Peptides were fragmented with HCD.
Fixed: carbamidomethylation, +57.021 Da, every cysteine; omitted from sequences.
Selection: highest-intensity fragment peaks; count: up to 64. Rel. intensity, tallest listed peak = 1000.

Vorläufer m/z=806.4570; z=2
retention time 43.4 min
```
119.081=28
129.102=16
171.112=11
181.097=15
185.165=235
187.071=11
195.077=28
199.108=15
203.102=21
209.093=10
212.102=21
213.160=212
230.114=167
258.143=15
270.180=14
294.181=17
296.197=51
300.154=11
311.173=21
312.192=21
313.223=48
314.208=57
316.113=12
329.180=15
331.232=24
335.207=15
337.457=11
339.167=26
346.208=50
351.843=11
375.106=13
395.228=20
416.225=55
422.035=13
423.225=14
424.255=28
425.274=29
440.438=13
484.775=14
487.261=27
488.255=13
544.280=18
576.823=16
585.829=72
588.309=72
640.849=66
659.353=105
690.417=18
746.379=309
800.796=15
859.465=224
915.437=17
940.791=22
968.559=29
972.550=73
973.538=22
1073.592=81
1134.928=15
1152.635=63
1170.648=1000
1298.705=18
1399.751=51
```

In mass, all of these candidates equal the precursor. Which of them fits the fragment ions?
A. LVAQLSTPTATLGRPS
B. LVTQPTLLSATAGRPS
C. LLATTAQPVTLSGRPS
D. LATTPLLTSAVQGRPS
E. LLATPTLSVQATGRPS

B.

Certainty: 0.99
Ion assignments: y2 at 203.10 | y4 at 416.23 | y5 at 487.26 | y6 at 588.31 | y7 at 659.35 | y8 at 746.38 | y9 at 859.47 | y10 at 972.55 | y11 at 1073.59 | y12 at 1170.65 | y12^2 at 585.83 | y13 at 1298.71 | y14 at 1399.75 | b2 at 213.16 | b3 at 314.21 | y12-H2O at 1152.64 | y12-H2O^2 at 576.82 | y13-H2O^2 at 640.85 | b3-H2O at 296.20 | b4-H2O at 424.26 | a2 at 185.17 | int PT-CO at 171.11 | int PT-H2O at 181.10 | int PT at 199.11 | int TQ-H2O at 212.10 | int TQ at 230.11 | int PTL-H2O at 294.18 | int VTQ-H2O at 311.17 | int PTL at 312.19 | int VTQ at 329.18 | int PTLL at 425.27